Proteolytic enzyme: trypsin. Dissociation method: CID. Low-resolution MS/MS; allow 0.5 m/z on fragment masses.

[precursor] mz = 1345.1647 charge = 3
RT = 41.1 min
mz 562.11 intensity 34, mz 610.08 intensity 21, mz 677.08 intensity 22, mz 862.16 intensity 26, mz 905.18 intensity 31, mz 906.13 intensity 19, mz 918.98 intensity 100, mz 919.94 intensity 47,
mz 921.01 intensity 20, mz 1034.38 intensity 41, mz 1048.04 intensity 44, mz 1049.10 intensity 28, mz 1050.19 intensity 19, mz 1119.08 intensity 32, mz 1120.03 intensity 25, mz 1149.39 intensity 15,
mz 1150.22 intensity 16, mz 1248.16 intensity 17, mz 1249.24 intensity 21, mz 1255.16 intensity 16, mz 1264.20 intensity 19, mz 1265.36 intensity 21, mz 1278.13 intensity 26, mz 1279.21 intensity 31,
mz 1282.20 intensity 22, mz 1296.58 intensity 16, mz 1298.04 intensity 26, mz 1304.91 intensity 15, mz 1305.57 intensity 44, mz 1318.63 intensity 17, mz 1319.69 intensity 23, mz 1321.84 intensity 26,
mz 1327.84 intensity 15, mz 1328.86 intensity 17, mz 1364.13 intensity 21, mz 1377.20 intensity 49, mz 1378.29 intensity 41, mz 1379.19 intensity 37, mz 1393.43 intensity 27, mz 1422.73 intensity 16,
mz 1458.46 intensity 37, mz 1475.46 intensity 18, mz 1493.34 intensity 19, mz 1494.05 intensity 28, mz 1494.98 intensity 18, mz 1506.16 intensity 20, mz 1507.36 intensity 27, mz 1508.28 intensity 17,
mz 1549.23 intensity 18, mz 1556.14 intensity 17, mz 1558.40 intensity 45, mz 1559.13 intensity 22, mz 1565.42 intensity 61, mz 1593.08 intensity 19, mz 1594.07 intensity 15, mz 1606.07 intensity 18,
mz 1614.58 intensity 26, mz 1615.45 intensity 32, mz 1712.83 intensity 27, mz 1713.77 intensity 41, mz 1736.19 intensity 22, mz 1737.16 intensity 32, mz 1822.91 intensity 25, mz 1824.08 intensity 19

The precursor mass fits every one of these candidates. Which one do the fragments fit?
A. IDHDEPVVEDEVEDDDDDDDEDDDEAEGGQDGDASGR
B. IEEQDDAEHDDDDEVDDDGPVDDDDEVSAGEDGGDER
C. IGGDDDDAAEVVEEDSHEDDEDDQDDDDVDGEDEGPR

IDHDEPVVEDEVEDDDDDDDEDDDEAEGGQDGDASGR, option A. The counts of b and y ions that match are 28 for A, 2 for B and 1 for C.

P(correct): 99%
Explained peaks: 562.11 = y6, 610.08 = b5, 677.08 = y7, 862.16 = y9, 905.18 = b8, 906.13 = b8+i, 918.98 = y10 or y18^2, 1034.38 = y20^2 or b9, 1048.04 = y11, 1049.10 = y11+i, 1119.08 = y12, 1120.03 = y12+i, 1149.39 = y22^2 or b10, 1248.16 = y13, 1255.16 = y24-18^2, 1264.20 = y24^2, 1278.13 = b11 or b22^2, 1319.69 = y25-18^2, 1328.86 = y25^2, 1377.20 = b12, 1393.43 = b24^2, 1458.46 = b25^2, 1493.34 = b26^2, 1558.40 = b27^2, 1565.42 = y29^2, 1615.45 = b29^2, 1712.83 = y32^2, 1822.91 = b33^2